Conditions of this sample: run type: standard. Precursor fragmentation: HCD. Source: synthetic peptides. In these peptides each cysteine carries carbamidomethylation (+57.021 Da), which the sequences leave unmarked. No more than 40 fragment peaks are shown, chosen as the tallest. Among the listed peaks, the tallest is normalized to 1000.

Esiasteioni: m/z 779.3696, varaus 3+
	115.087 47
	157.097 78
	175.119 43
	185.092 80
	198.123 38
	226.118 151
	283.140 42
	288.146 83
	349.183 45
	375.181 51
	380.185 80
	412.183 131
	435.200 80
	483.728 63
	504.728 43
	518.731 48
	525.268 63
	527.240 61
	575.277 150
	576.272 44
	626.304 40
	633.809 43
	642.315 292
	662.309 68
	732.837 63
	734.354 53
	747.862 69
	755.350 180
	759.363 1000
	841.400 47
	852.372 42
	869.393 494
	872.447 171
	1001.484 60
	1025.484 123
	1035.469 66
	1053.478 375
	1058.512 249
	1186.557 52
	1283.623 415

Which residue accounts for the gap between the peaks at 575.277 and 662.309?
A residue mass of 87.032, that of serine (S), matches the observed gap of 87.032.

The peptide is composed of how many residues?
Its length is 22 residues.

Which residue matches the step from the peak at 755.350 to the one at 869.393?
The residue matching the gap of 114.043 is asparagine (N), residue mass 114.043.

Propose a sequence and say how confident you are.
MRSPPGENPSPQGELPSPESSR - very strong

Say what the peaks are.
y7 at 759.36 | b8 at 869.39 | y12 at 1283.62 | b10 at 1053.48 | y12(2+) at 642.32 | y10 at 1058.51 | b7 at 755.35 | y8 at 872.45 | int. PQ at 226.12 | y5 at 575.28 | int. PQGE at 412.18 | a10 at 1025.48 | b2 at 288.15 | b8(2+) at 435.20 | int. SP at 185.09 | y7(2+) at 380.19 | int. SP-CO at 157.10 | y6 at 662.31 | b10-H2O at 1035.47 | int. PQGEL at 525.27 | b9(2+) at 483.73 | b14(2+) at 732.84 | b10(2+) at 527.24 | y9 at 1001.48 | y14(2+) at 734.35 | b3 at 375.18 | b10-NH3(2+) at 518.73 | a8 at 841.40 | y3 at 349.18 | y1 at 175.12 | b8-NH3 at 852.37 | int. PQG at 283.14 | b6 at 626.30 | int. PQ-CO at 198.12

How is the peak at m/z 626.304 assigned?
m/z 626.304 is assigned as b6, that is, the first 6 residues (MRSPPG), charge 1+.

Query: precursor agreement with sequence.
m/z (calc) = 779.3694; error = +0.3 ppm.

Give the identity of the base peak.
The peak at m/z 759.363 belongs to y7, i.e. the last 7 residues (PSPESSR), charge 1+.

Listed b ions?
b2, b3, b6, b7, b8, b9, b10 and b14.